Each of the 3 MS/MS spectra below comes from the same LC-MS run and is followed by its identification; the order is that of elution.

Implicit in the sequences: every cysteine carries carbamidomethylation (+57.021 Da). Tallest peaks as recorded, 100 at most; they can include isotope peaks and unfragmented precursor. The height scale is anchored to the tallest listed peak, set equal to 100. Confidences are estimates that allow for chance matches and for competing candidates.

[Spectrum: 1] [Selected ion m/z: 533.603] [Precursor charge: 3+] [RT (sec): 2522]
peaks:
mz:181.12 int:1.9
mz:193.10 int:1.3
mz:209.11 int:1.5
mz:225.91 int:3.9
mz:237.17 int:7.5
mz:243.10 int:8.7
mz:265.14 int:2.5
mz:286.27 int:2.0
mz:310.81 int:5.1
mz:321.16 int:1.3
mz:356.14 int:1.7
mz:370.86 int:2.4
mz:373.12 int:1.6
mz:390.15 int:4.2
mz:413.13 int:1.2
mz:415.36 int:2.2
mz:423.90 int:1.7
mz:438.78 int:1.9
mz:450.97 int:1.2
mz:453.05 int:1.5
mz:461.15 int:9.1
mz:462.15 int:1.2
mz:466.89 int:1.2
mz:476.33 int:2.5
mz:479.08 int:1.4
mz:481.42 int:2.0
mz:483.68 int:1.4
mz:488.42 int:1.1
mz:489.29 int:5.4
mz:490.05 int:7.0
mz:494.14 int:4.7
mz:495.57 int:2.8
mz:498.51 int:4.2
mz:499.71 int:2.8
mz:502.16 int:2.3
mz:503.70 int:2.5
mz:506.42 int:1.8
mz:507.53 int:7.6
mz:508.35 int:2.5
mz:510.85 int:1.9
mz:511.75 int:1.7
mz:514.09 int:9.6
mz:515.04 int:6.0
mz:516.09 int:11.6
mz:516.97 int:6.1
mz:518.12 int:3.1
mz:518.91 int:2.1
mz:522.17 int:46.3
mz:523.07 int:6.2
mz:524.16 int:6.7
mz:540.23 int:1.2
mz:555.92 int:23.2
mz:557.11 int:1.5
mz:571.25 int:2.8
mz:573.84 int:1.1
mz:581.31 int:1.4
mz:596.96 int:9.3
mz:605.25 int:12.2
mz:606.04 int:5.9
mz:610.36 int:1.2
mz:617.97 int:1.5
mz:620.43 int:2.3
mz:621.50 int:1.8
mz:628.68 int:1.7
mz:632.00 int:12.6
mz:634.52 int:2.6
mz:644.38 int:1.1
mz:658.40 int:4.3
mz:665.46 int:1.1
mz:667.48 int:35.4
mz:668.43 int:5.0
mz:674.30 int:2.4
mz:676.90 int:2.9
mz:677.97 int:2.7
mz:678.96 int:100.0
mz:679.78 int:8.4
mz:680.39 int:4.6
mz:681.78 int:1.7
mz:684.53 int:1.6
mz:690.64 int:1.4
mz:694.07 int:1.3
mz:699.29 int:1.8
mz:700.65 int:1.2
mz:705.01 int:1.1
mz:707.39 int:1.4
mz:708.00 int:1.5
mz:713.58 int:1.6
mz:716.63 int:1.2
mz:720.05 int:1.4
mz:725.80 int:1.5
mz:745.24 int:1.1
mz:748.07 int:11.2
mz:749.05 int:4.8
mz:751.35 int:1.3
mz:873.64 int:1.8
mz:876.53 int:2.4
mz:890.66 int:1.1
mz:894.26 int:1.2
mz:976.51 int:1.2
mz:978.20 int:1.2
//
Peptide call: NQFVPHPHAPGNQR
Assignment confidence: 99%
Other possibilities: none
Chemical formula: C70H103N25O19; Cleavages seen: 6 of 13; Taxon: Canis lupus
Ions assigned: 243.10 (b2+) | 461.15 (a4+) | 489.29 (b4+) | 507.53 (y9++) | 555.92 (y10++) | 571.25 (y5+) | 596.96 (y11-NH3++) | 605.25 (y11++) | 678.96 (y12++) | 876.53 (y8+)

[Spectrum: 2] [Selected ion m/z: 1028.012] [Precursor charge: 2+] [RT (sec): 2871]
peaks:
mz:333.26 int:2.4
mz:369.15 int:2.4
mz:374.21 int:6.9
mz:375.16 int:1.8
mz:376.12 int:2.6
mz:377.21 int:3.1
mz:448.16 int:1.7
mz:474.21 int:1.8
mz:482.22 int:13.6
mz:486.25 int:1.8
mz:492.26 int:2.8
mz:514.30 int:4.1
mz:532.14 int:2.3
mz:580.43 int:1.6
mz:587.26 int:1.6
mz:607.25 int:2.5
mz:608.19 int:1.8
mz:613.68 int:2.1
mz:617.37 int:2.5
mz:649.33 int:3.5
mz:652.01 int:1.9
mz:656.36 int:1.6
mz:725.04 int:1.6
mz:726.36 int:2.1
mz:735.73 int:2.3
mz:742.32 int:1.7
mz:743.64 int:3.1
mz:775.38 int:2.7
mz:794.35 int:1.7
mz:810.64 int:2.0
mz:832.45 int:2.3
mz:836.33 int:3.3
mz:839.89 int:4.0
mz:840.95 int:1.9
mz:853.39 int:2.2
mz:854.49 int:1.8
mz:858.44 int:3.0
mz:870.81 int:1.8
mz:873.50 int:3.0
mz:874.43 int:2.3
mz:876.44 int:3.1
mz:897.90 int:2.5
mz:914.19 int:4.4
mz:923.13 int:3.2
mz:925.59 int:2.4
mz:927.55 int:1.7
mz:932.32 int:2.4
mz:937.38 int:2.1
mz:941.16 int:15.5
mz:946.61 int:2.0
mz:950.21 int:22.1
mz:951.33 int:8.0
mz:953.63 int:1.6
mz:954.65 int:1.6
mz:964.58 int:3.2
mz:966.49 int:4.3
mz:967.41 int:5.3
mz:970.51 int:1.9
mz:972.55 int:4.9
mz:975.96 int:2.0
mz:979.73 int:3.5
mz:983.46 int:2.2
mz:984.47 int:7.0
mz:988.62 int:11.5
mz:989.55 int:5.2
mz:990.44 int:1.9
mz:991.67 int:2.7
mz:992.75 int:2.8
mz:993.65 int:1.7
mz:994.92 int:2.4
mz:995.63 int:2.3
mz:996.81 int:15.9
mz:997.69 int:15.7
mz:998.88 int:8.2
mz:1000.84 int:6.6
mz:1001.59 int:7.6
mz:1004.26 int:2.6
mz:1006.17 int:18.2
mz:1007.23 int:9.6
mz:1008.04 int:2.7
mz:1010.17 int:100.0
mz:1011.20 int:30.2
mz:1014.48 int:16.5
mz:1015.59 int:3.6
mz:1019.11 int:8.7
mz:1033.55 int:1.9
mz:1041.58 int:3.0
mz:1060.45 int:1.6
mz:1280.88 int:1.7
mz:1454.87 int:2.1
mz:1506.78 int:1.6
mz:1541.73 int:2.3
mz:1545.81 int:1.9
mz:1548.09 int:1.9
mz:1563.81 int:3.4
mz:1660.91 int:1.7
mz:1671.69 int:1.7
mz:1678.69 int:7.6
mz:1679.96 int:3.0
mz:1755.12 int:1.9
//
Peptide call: VREESPLPDTRGPEDTTR
Assignment confidence: 90%
Other possibilities: none
Chemical formula: C84H139N27O33; Cleavages seen: 6 of 17
Ions assigned: 377.21 (y3+) | 492.26 (y4+) | 514.30 (b4+) | 775.38 (y7+) | 941.16 (b17++) | 1014.48 (y9-H2O+) | 1019.11 (precursor-H2O++) | 1454.87 (y13+) | 1541.73 (y14+) | 1563.81 (b14+) | 1678.69 (b15+)

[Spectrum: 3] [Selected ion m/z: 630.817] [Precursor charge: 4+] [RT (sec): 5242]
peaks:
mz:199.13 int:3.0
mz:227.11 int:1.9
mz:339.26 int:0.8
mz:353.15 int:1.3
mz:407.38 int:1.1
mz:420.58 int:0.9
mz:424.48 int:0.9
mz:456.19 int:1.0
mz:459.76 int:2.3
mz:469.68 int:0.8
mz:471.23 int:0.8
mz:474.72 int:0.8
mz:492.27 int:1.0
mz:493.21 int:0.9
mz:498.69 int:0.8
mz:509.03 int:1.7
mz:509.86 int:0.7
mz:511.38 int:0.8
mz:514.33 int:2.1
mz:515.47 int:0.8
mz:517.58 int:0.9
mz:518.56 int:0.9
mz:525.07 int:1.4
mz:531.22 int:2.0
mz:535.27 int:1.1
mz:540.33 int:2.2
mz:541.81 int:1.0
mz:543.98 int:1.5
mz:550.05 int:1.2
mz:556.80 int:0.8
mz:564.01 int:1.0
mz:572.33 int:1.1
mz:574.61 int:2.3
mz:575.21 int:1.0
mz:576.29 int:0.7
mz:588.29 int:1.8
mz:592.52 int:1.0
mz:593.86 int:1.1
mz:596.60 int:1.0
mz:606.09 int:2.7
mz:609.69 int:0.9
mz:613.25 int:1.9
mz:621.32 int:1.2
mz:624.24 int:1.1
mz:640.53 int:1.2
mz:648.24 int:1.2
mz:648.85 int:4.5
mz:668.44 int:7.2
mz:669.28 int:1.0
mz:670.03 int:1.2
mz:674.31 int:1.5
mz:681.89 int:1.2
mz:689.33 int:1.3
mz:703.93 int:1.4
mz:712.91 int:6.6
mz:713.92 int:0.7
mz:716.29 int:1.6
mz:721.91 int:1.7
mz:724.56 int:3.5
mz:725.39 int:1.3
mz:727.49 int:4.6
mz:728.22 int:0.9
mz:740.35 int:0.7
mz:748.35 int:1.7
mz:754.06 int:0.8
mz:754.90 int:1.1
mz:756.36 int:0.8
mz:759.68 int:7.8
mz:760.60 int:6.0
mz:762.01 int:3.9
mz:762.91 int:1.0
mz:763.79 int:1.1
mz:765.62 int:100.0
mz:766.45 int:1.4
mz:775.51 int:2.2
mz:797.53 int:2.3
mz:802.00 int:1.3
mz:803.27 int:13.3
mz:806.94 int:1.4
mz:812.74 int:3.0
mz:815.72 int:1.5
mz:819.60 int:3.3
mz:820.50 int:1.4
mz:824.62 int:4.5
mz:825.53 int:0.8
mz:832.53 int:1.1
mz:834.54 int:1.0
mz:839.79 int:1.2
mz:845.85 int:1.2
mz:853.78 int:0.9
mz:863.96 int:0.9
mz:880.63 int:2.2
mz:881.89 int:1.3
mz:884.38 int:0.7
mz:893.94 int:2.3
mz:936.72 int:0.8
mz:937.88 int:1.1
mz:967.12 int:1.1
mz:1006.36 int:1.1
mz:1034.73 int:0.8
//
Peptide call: IINNGHSFNVEFDDSQDKTVLK
Assignment confidence: 99%
Other possibilities: none
Chemical formula: C110H170N30O38; Cleavages seen: 6 of 21; Taxon: Canis lupus
Ions assigned: 199.13 (a2+) | 459.76 (y8++) | 712.91 (y12++) | 727.49 (y19+++) | 765.62 (y20+++) | 803.27 (y21+++) | 819.60 (y14++)

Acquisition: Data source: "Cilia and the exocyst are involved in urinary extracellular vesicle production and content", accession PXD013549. Source species: Canis lupus familiaris. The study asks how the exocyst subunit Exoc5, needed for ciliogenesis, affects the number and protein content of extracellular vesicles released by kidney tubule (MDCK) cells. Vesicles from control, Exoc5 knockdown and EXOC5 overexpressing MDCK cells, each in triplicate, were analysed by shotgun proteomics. Cleaved with trypsin. Data acquired on LTQ Orbitrap Elite. Fragment m/z values are accurate only to about 0.5.